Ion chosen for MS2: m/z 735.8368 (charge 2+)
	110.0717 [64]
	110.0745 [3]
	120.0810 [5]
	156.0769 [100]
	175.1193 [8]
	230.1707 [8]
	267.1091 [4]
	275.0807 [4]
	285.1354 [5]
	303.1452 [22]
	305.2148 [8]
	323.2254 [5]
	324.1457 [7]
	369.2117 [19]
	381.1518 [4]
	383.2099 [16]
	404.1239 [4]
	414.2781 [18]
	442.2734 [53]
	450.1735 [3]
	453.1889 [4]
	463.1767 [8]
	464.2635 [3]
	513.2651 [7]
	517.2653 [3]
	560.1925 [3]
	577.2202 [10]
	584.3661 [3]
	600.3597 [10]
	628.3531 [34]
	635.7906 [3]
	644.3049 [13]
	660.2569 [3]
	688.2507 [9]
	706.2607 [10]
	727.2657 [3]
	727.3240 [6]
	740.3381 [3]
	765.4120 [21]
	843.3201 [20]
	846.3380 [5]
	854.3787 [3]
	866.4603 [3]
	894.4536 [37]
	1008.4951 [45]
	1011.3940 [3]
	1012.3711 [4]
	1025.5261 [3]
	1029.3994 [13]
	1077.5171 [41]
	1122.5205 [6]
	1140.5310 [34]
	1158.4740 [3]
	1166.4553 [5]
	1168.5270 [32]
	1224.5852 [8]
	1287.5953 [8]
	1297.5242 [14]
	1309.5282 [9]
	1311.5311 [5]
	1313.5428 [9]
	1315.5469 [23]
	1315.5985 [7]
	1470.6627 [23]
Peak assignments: 156.0769 -> y1 +H, 303.1452 -> y2 +F, 463.1767 -> y3 +C[+57.0215], 577.2202 -> y4 +N, 706.2607 -> y5 +E, 843.3201 -> y6 +H, 1029.3994 -> y7 +W, 442.2734 -> b1 +[+304.2071]-H, 628.3531 -> b2 +W, 765.4120 -> b3 +H, 894.4536 -> b4 +E, 1008.4951 -> b5 +N, 1168.5270 -> b6 +C[+57.0215], 1315.5985 -> b7 +F, 285.1354 -> y2-H2O, 560.1925 -> y4-NH3, 688.2507 -> y5-H2O, 1011.3940 -> y7-H2O, 1012.3711 -> y7-NH3, 414.2781 -> a1, 600.3597 -> a2, 866.4603 -> a4, 1140.5310 -> a6, 1287.5953 -> a7, 727.3240 -> precursor-NH3++, 1470.6627 -> precursor, 267.1091 -> int(HE), 275.0807 -> int(NC[+57.0215]), 324.1457 -> int(WH), 381.1518 -> int(HEN), 404.1239 -> int(ENC[+57.0215]), 453.1889 -> int(WHE), 110.0717 -> Imm-H, 120.0810 -> Imm-F, 305.2148 -> whole tag
Shortlist: {"[+304.2071]-HWHENC[+57.0215]FH": 0.99}
Mods: a TMTpro tag on the N-terminus and carbamidomethylation on C6
Elemental formula: C60[13C]7H88N18[15N]2O16S
Monoisotopic mass: 1469.6583 Da
Mass error: +0.5 ppm
Share of listed intensity explained: 73%
Protein match: Four and a half LIM domains protein 2 (FHL2, A0A9F2R1F9)
Residues: 60-67
Measured neutral mass: 1469.659 Da

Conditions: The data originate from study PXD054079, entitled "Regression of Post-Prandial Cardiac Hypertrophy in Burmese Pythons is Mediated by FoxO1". Source species: Python bivittatus. Conditions of this sample: material: heart ventricle tissue; mixed: pooled feeding timepoints (TMT multiplex). Peptides were generated by digestion with trypsin. Spectrometer: Q Exactive HF-X. These are deconvoluted peaks, so an ion of higher charge, the precursor included, can appear at its 1+ m/z.